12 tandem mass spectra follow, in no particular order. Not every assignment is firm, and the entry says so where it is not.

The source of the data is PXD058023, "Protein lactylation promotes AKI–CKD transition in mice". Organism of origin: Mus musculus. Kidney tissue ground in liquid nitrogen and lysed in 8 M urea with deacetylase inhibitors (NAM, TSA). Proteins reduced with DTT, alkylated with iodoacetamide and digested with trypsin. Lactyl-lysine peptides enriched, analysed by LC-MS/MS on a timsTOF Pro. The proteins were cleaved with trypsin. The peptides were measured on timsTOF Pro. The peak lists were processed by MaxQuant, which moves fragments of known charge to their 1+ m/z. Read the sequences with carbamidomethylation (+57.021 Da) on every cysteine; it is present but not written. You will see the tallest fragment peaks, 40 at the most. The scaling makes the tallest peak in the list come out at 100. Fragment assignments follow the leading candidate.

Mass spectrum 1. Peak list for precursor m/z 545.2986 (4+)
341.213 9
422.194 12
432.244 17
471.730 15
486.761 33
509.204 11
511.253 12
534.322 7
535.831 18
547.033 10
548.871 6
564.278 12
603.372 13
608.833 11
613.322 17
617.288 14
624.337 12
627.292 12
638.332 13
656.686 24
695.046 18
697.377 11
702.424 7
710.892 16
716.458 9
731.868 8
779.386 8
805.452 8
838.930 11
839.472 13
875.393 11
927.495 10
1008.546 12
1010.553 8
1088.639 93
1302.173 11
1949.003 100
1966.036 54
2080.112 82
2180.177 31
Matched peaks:
y4: 603.372
y5: 716.458
y7: 1008.546
y9++: 608.833
y13++: 839.472
y14+++: 613.322
y15: 1966.036
b3: 341.213
b12++: 731.868
y15-NH3: 1949.003
Possible sequences: {"VLQCHKPVHAEYLEK(+86.04)LK": "very weak", "VLQCHKPVHAEYLEKLK(+86.04)": "very weak"}
The fragments leave the site open.

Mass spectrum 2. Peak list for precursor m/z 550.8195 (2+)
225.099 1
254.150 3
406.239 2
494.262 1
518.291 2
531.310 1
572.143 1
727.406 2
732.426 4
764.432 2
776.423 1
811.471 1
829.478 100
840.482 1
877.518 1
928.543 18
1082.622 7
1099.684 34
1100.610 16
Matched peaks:
y4: 518.291
y5: 732.426
y6: 829.478
y7: 928.543
y6-H2O: 811.471
y6-H2O++: 406.239
b3-H2O: 254.150
Possible sequences: {"ATVPK(+86.04)TEIR": "moderate"}

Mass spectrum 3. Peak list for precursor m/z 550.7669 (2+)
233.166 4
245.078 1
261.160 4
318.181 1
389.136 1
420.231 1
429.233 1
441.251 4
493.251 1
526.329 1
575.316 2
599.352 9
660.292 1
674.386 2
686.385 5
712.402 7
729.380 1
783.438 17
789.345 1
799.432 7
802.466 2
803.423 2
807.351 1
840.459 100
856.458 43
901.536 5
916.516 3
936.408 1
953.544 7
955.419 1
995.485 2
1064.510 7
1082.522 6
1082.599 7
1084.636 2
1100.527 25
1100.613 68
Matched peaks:
y3: 441.251
y5: 712.402
y6: 799.432
y7: 856.458
y8++: 493.251
b2: 245.078
b4: 389.136
b6: 660.292
b7: 807.351
b7-H2O: 789.345
b8-H2O: 936.408
precursor: 1100.527
Possible sequences: {"DEGSK(+72.02)AFFK": "moderate"}

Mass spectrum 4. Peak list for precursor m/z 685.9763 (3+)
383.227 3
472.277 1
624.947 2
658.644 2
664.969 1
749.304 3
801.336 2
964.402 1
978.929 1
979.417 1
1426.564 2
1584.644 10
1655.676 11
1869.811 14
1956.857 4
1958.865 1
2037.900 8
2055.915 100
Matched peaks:
y6: 801.336
y7: 964.402
y11: 1426.564
y12++: 749.304
y13: 1584.644
y14: 1655.676
y15: 1869.811
y16: 1956.857
y16++: 978.929
b4: 472.277
b3-H2O: 383.227
precursor: 2055.915
Possible sequences: {"VSK(+86.04)ASADLM(+15.99)SYCEEHAR": "strong"}

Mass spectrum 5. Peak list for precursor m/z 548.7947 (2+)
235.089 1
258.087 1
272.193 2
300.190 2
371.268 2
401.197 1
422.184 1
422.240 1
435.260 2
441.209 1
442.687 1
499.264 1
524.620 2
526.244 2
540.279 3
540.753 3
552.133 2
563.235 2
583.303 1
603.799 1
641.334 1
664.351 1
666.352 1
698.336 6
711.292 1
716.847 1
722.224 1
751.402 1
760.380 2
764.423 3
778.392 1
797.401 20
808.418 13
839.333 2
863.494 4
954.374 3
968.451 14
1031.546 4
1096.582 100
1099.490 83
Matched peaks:
y5: 583.303
y6: 698.336
y7: 797.401
b2: 300.190
b6: 778.392
b6-H2O: 760.380
a2: 272.193
a3: 371.268
precursor-NH3++: 540.279
precursor: 1096.582
Possible sequences: {"K(+72.02)VVDYTTAK": "weak"}

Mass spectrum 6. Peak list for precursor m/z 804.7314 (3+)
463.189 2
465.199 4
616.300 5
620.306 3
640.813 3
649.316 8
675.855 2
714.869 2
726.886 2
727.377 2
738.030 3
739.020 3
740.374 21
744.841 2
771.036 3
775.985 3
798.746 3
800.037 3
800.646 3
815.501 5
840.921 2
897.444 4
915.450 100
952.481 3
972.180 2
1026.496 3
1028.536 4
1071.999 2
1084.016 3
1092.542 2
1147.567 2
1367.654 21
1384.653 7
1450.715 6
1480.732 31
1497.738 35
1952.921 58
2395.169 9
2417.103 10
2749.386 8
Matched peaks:
y5: 616.300
y8: 915.450
y9: 1028.536
b10++: 649.316
b11: 1384.653
b12: 1497.738
y8-H2O: 897.444
b12-H2O++: 740.374
Possible sequences: {"ETDKYIK(+86.04)EFGSLPTTPSEQR": "very weak", "ETDK(+86.04)YIKEFGSLPTTPSEQR": "very weak"}
The fragments leave the site open.

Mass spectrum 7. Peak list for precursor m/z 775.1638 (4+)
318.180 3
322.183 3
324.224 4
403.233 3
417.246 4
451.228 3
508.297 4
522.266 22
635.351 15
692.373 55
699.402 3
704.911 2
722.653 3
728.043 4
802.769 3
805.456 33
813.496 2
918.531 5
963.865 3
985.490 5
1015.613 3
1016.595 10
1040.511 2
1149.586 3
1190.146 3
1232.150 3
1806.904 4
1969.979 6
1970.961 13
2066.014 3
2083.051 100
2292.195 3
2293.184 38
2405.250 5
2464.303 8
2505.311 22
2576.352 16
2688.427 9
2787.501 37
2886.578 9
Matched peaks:
y2: 322.183
y3: 451.228
y4: 522.266
y5: 635.351
y5++: 318.180
y6: 692.373
y7: 805.456
y7++: 403.233
y8: 918.531
y9: 1015.613
y9++: 508.297
b5: 699.402
b15: 1806.904
b16: 1969.979
b16++: 985.490
b17: 2083.051
b19: 2293.184
b20+++: 802.769
b21++: 1232.150
b22: 2576.352
b17-NH3: 2066.014
Possible sequences: {"KVEQK(+86.04)IANDNSLNHEYLPILGLAEFR": "very weak", "K(+86.04)VEQKIANDNSLNHEYLPILGLAEFR": "very weak"}
The fragments leave the site open.

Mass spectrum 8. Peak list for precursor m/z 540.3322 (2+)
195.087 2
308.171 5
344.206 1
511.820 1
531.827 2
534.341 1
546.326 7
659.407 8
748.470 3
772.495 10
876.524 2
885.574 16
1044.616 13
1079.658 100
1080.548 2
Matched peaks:
y4: 546.326
y5: 659.407
y6: 772.495
y7: 885.574
y8++: 511.820
b2: 195.087
b3: 308.171
b5: 534.341
b6: 748.470
b7: 876.524
precursor-NH3++: 531.827
precursor: 1079.658
Possible sequences: {"GHLLLK(+86.04)QGK": "strong"}

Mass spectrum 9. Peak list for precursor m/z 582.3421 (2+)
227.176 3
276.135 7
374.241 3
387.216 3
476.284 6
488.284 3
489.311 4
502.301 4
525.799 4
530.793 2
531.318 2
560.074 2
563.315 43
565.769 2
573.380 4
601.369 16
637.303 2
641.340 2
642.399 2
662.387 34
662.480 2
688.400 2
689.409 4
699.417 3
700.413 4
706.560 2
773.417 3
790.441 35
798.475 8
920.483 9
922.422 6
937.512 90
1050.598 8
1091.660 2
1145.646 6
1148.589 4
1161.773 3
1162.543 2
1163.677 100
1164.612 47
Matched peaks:
y3: 476.284
y4: 563.315
y5: 662.387
y6: 790.441
y7: 937.512
y8: 1050.598
y8++: 525.799
b2: 227.176
b3: 374.241
b4: 502.301
b5: 601.369
b6: 688.400
y6-NH3: 773.417
y6-NH3++: 387.216
y7-NH3: 920.483
a5: 573.380
precursor: 1163.677
int FQ: 276.135
int IFQV: 488.284
Possible sequences: {"IIFQVSSK(+86.04)R": "strong"}

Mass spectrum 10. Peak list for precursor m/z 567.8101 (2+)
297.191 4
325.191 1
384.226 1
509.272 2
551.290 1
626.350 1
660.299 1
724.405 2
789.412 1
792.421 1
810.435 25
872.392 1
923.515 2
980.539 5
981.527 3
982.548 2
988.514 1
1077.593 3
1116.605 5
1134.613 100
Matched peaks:
y4: 509.272
y6: 810.435
y7: 923.515
y8: 980.539
y9: 1077.593
b4: 325.191
b6: 626.350
b7: 789.412
b9: 988.514
y6-H2O: 792.421
a4: 297.191
precursor: 1134.613
Possible sequences: {"GPGISK(+86.04)YAQK": "strong"}

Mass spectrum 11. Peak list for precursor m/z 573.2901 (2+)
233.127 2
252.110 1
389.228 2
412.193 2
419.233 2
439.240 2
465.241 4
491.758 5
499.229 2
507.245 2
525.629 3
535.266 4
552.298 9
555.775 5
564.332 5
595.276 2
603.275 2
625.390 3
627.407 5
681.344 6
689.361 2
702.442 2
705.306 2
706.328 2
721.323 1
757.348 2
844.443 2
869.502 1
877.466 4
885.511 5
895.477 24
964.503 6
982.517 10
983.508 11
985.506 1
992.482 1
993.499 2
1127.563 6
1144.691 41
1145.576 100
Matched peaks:
y4: 552.298
y5: 681.344
y6: 895.477
y7: 982.517
y7++: 491.758
b3: 465.241
b5: 757.348
y4-NH3: 535.266
y6-H2O: 877.466
y6-H2O++: 439.240
y7-H2O: 964.503
precursor: 1145.576
int K(+86.04)EY: 507.245
Possible sequences: {"YSK(+86.04)EYIEK": "strong"}

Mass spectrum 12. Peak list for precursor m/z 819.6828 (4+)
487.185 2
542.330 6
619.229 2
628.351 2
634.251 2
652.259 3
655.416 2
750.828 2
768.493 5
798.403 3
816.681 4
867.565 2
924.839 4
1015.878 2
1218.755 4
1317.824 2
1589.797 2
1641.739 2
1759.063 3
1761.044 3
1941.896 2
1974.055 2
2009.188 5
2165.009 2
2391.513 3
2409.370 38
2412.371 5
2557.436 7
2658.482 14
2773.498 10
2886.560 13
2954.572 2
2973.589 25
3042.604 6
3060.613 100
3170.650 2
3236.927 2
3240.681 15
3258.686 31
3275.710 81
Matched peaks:
y5: 542.330
y6: 655.416
y7: 768.493
y8: 867.565
y10: 1218.755
y11: 1317.824
y16: 1759.063
y18: 2009.188
y22: 2409.370
y25+++: 924.839
y26: 2886.560
y27: 2973.589
y28: 3060.613
b6: 619.229
y28-H2O: 3042.604
y29-H2O: 3170.650
b14-NH3++: 750.828
b16-H2O: 1641.739
precursor: 3275.710
Possible sequences: {"SQSSNDTFPTAMHIAAAVEVHK(+86.04)VLLPGLQK": "weak"}